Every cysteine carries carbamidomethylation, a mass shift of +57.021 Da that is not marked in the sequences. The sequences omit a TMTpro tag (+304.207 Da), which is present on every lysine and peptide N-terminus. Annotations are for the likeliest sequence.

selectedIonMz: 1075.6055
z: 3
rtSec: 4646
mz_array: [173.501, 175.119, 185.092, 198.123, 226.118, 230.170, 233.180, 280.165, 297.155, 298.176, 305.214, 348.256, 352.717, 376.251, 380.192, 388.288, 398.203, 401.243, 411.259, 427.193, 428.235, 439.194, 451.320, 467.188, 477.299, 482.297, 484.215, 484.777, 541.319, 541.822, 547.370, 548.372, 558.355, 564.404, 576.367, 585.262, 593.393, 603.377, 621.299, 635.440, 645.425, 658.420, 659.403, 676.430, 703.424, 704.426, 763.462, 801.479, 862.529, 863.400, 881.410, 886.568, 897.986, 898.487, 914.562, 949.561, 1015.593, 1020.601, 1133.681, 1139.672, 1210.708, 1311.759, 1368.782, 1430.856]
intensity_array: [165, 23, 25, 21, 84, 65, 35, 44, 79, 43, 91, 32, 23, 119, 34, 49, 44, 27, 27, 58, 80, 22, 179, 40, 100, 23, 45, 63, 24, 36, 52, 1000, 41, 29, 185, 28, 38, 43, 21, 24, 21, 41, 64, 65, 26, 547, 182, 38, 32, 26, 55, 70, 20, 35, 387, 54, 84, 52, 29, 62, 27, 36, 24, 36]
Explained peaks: {"y1 +K": 451.320, "y2 +P": 548.372, "y3 +Q": 676.430, "y4 +S": 763.462, "y5 +V": 862.529, "y6 +S": 949.561, "y7 +A": 1020.601, "y8 +L": 1133.681, "y11 +PSL": 1430.856, "b1 +A": 376.251, "b2 +T": 477.299, "b3 +V": 576.367, "b4 +Q": 704.426, "b5 +P": 801.479, "b6 +L": 914.562, "b8 +PQ": 1139.672, "b9 +A": 1210.708, "b10 +T": 1311.759, "b11 +G": 1368.782, "y3-H2O": 658.420, "y3-NH3": 659.403, "b3-H2O": 558.355, "a1": 348.256, "a6": 886.568, "internal-PS": 185.092, "internal-QP-CO": 198.123, "internal-QP": 226.118, "internal-PSL-H2O": 280.165, "internal-PQA": 297.155, "internal-PSL": 298.176, "internal-PQAT": 398.203, "internal-PSLL": 411.259, "internal-PSNQ": 427.193, "internal-PSLLA": 482.297, "intact tag": 305.214}
Proposed peptide: ATVQPLPQATGPSNQPSLLASVSQPK (confident, 99%)
Calculated mass: 3223.8062 Da
Precursor error: -3.6 ppm
Bond coverage: 19 of 25
Observed mass: 3223.795 Da
Residues whose order the peaks leave open: P7-Q8, P12-Q15, P16-L18

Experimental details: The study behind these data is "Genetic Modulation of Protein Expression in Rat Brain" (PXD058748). The origin of the sample is Rattus norvegicus. Conditions of this sample: material: whole brain. Proteolysis was carried out with trypsin. Spectra were acquired by HCD fragmentation; the instrument was Orbitrap Fusion.